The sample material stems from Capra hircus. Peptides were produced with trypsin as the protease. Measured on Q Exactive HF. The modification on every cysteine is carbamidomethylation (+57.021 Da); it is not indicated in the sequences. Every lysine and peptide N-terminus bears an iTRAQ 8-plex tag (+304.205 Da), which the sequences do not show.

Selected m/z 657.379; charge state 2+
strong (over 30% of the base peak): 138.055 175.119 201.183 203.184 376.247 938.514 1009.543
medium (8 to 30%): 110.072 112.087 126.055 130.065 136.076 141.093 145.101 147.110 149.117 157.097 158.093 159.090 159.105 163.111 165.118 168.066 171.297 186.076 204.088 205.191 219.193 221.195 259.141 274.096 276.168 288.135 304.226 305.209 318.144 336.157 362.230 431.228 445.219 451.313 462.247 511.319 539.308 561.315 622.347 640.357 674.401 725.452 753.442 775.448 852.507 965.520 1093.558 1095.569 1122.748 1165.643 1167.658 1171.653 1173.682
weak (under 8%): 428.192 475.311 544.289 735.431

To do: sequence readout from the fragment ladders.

The precursor ion at m/z 657.379 carries charge 2+, so its neutral mass is 1312.743 Da.

The y-ion series, read from the C-terminus, with a start of 19.018 (water plus a proton):
y1 175.119: +156.101 = R
y2 276.168: +101.049 = T
y3 462.247: +186.079 = W
y4 561.315: +99.068 = V
y5 674.401: +113.086 = L/I
y6 775.448: +101.047 = T
y7 938.514: +163.066 = Y
The whole peptide (MH+) lies 375.24 above the last y ion, matching A with the terminal +304.21

Start at 1.007 (a proton) and follow the b series from the N-terminus:
b1 376.247: +375.240 = A with the terminal +304.21
b2 539.308: +163.061 = Y
b3 640.357: +101.049 = T
b4 753.442: +113.085 = L/I
b5 852.507: +99.065 = V
Going from the last b ion to the whole peptide (MH+ minus water): 443.23 = residues left unassigned

The sequence assigned to this spectrum is AYTLVWTR, and its computed mass is 1312.745 Da. These steps cannot tell L from I.

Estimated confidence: 99%
Fragment matches:
- y1, 175.119
- y2, 276.168
- y3, 462.247
- y4, 561.315
- y5, 674.401
- y6, 775.448
- y7, 938.514
- b1, 376.247
- b2, 539.308
- b3, 640.357
- b4, 753.442
- b5, 852.507
- y1-NH3, 158.093
- y2-NH3, 259.141
- y3-NH3, 445.219
- y4-NH3, 544.289
- b3-H2O, 622.347
- b4-H2O, 735.431
- a2, 511.319
- a4, 725.452
- imm. R-NH3, 112.087
- imm. Y, 136.076
- imm. W, 159.090